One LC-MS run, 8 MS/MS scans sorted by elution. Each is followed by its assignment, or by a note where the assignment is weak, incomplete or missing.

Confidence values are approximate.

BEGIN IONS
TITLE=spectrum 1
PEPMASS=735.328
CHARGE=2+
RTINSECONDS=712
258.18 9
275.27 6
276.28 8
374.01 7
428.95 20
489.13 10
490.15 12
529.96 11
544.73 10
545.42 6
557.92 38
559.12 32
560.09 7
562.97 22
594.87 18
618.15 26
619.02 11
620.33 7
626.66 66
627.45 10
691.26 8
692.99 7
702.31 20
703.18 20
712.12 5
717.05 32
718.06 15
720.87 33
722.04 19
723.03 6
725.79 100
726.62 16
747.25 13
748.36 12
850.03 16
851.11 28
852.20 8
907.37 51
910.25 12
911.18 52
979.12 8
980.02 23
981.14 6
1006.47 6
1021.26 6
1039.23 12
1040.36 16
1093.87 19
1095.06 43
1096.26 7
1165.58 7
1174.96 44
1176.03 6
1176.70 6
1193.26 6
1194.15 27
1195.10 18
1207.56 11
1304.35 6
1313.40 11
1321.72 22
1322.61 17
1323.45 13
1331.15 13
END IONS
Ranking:
#1 VYNSVSENEDASR [high, 90%]
Bonds covered: 4 of 12 | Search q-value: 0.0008
Assigned peaks:
- 545.42: b5-H2O
- 691.26: y6
- 907.37: y8
- 1006.47: y9
- 1207.56: y11

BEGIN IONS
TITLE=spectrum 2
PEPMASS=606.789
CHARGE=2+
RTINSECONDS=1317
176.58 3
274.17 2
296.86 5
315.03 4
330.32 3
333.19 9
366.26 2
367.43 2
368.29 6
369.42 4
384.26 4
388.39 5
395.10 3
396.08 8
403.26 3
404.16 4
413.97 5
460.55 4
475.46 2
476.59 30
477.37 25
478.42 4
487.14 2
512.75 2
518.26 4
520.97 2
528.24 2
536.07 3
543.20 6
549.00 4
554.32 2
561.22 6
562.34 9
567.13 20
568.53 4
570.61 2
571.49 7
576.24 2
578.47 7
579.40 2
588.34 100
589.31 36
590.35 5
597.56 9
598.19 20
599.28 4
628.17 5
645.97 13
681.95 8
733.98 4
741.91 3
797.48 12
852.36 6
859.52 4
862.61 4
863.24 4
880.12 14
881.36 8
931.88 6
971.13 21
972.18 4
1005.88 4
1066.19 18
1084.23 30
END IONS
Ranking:
#1 KLC(+57.02)EDYAWK [very high, 99%]
Bonds covered: 7 of 8 | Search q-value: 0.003
Assigned peaks:
- 333.19: y2
- 396.08: b6-H2O(2+)
- 404.16: y3
- 567.13: y4
- 597.56: precursor-H2O(2+)
- 628.17: b5-H2O
- 645.97: b5
- 681.95: y5
- 863.24: b7-NH3
- 880.12: b7
- 971.13: y7
- 972.18: y7 isotope
- 1066.19: b8
- 1084.23: y8

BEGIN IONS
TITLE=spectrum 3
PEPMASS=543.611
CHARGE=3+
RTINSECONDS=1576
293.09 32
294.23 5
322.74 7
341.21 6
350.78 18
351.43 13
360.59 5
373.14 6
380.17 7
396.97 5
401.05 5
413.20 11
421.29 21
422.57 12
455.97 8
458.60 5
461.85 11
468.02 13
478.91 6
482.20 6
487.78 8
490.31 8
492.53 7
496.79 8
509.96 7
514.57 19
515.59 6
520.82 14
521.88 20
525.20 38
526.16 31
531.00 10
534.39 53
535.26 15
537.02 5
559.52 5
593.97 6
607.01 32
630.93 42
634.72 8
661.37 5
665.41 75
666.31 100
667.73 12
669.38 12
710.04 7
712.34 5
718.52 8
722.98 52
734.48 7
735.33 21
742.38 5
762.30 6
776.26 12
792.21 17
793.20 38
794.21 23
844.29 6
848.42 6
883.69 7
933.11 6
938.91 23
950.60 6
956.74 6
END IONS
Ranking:
#1 SPIASLYYEGSKGEK [high, 90%]
Bonds covered: 5 of 14 | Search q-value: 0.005
Assigned peaks:
- 521.88: y9-H2O(2+)
- 531.00: y9(2+)
- 630.93: y11(2+)
- 666.31: y12(2+)
- 722.98: y13(2+)
- 734.48: y7

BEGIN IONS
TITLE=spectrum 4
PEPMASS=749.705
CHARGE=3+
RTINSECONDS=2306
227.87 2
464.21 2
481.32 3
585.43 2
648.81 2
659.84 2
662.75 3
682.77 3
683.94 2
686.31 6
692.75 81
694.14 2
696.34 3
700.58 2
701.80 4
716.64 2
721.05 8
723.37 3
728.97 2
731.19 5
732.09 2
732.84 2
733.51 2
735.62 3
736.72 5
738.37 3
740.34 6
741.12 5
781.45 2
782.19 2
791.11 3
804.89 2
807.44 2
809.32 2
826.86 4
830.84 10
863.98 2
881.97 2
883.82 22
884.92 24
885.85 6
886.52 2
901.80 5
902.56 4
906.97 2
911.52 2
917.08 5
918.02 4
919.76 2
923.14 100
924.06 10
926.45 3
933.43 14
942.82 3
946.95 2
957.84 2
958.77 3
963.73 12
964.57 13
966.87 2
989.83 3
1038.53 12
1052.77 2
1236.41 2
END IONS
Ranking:
#1 GNPLVNAM(+15.99)C(+57.02)VGLIDQKDMQK [moderate, 80%]
#2 GNPLVNAMC(+57.02)VGLIDQKDM(+15.99)QK [very low, 10%]
The peaks do not settle the modification site.
Assigned peaks (best match):
- 464.21: b5-NH3
- 481.32: b5
- 692.75: y18(3+)
- 826.86: y14(2+)
- 883.82: y15(2+)
- 933.43: y16(2+)
- 1038.53: y18(2+)

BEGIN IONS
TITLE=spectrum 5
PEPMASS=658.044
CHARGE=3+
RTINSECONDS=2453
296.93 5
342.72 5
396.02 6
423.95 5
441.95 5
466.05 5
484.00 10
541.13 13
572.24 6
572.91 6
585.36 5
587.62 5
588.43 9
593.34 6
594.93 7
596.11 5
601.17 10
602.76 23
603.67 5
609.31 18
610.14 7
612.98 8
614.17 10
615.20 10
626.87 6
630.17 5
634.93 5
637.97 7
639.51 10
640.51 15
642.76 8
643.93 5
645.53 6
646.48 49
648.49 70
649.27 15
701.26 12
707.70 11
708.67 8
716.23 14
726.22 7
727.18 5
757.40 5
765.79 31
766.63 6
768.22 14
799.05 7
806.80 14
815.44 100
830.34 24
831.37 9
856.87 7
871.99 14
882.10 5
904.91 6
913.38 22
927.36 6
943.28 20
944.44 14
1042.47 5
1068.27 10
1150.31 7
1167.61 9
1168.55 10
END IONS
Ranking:
#1 GATIVDLEKYNLNPALIK [very high, 99%]
Bonds covered: 7 of 17 | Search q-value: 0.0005
Assigned peaks:
- 541.13: y5
- 587.62: y10(2+)
- 602.76: b11(2+)
- 716.23: b13(2+)
- 765.79: y13(2+)
- 815.44: y14(2+)
- 856.87: b16(2+)
- 871.99: y15(2+)
- 913.38: b17(2+) or y16-H2O(2+)

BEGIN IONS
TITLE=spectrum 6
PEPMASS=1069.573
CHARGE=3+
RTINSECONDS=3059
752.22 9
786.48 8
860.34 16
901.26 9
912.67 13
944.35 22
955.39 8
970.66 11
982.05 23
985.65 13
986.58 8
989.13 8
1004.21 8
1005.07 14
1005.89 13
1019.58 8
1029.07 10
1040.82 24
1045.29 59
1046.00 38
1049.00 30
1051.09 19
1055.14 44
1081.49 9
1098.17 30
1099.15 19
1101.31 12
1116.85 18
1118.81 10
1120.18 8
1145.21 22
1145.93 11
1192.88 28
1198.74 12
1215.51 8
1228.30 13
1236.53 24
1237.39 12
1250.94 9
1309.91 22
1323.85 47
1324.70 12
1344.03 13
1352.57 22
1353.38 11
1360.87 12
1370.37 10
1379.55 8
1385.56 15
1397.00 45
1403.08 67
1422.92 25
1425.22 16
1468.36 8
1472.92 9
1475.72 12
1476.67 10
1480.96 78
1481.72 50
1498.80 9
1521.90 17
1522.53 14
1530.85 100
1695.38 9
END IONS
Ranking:
#1 TVTLPLVNREIPVIADDYVEM(+15.99)DFGTGVVK [high, 90%]
Bonds covered: 10 of 28 | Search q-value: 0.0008
Assigned peaks:
- 1046.00: b19-H2O(2+)
- 1055.14: b19(2+)
- 1081.49: y10-NH3
- 1236.53: b11
- 1237.39: b11 isotope
- 1250.94: b22(2+)
- 1323.85: b23(2+)
- 1352.57: b24(2+)
- 1397.00: y25(2+)
- 1403.08: b25(2+)
- 1422.92: b26-H2O(2+)
- 1475.72: y13
- 1476.67: y13 isotope
- 1480.96: b27(2+)
- 1521.90: b28-H2O(2+)
- 1530.85: b28(2+)

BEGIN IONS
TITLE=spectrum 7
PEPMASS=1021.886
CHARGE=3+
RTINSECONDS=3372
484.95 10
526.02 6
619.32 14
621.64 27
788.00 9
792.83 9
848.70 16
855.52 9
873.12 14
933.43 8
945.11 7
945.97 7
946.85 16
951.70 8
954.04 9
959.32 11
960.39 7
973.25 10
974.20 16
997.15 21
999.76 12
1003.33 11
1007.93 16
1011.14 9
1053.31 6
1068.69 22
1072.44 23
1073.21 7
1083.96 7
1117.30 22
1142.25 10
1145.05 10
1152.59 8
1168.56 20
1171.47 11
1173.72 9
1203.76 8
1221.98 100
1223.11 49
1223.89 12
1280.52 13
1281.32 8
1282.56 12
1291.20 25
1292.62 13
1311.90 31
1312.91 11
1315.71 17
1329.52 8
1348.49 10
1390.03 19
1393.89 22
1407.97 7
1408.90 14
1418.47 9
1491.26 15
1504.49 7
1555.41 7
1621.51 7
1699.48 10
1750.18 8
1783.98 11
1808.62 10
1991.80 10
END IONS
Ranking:
#1 LNANAHPIQLPIGSEDTFKGIIDLVEMK [high, 90%]
Bonds covered: 10 of 27 | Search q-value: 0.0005
Assigned peaks:
- 619.32: y5
- 959.32: b9
- 973.25: b27(3+)
- 1053.31: y19(2+)
- 1072.44: b10
- 1117.30: y20(2+)
- 1152.59: b11-NH3
- 1173.72: y21(2+)
- 1221.98: y22(2+)
- 1282.56: b12
- 1292.62: y11
- 1329.52: b25(2+)
- 1393.89: b26(2+) or y12
- 1991.80: y18

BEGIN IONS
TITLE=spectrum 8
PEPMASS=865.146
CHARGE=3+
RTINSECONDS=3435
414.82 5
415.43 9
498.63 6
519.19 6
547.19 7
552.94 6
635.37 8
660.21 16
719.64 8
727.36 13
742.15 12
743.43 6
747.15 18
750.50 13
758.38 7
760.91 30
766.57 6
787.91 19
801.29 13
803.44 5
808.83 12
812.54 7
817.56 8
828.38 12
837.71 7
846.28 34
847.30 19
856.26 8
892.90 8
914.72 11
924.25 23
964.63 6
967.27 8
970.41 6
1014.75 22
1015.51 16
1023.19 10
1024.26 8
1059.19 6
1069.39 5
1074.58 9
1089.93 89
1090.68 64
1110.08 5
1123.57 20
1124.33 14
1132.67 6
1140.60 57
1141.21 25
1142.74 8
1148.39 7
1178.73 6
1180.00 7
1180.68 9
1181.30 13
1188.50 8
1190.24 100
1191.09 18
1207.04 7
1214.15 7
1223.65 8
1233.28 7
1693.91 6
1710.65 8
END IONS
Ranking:
#1 TLVTPEEIPQVLKDAIVSIEDQR [high, 90%]
Bonds covered: 9 of 22 | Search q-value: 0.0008
Assigned peaks:
- 547.19: y4
- 660.21: y5
- 727.36: y19(3+)
- 743.43: y13(2+)
- 747.15: y6
- 760.91: y20(3+)
- 808.83: b15-H2O(2+)
- 828.38: y7-H2O
- 846.28: y7
- 847.30: y7 isotope
- 924.25: b17(2+)
- 1089.93: y19(2+)
- 1140.60: y20(2+)
- 1181.30: y21-H2O(2+)
- 1190.24: y21(2+)
- 1710.65: y15

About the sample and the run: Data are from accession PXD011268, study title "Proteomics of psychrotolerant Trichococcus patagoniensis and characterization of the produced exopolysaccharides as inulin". The sample originates from Trichococcus patagoniensis. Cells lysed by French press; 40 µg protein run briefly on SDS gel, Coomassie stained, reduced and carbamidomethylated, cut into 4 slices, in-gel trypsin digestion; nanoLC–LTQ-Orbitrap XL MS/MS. Sample conditions: strain: DSM 18806T; material: cells; treatment: growth at 30 °C; extract: French press lysate, in-gel tryptic digest; fraction: gel slice a. Proteins were digested with trypsin. Fragmentation by CID. Expect fragment mass errors of up to 0.5 m/z.